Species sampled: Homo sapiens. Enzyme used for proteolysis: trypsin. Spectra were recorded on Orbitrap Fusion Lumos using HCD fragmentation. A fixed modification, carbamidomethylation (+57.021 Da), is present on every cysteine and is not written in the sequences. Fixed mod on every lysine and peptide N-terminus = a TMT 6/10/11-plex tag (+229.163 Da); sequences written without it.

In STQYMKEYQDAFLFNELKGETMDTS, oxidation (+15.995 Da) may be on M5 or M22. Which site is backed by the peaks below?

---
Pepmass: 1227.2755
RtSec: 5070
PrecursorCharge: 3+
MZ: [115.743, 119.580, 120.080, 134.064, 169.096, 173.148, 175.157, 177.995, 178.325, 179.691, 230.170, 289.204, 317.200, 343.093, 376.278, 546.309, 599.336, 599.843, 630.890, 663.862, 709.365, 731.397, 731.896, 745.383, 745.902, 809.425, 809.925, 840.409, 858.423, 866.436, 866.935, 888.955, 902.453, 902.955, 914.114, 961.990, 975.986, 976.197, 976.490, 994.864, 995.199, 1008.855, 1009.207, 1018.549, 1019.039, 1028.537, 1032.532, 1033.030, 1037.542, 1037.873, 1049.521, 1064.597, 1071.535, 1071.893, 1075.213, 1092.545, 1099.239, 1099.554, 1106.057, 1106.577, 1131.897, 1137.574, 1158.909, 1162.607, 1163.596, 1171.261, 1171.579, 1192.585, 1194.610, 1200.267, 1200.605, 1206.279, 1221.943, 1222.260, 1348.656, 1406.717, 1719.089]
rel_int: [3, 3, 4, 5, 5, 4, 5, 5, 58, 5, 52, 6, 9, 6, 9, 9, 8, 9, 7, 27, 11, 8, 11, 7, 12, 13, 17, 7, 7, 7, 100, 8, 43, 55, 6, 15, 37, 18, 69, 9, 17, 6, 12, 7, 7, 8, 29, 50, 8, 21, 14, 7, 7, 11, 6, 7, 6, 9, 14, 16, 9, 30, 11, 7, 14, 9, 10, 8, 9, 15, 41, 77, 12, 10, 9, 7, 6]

site: M22 | peptide: STQYMKEYQDAFLFNELKGETM(ox)DTS. Localization to M22 is in line with b_10²⁺ at 866.935, b_11²⁺ at 902.453 and b_12²⁺ at 975.986; localization to M5 is not.

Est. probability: 99%
Marked peaks: 120.080 -> imm. F, 230.170 -> intact tag, 289.204 -> a_1, 317.200 -> b_1, 546.309 -> b_3, 599.336 -> b_6²⁺, 599.843 -> b_6²⁺ 13C, 663.862 -> b_7²⁺, 709.365 -> b_4, 745.383 -> b_8²⁺, 809.425 -> b_9²⁺, 809.925 -> b_9²⁺ 13C, 840.409 -> b_5, 858.423 -> b_10-NH3²⁺, 866.935 -> b_10²⁺, 902.453 -> b_11²⁺, 902.955 -> b_11²⁺ 13C, 975.986 -> b_12²⁺, 976.490 -> b_12²⁺ 13C, 1032.532 -> b_13²⁺, 1033.030 -> b_13²⁺ 13C, 1106.057 -> b_14²⁺, 1162.607 -> y_9-CH4SO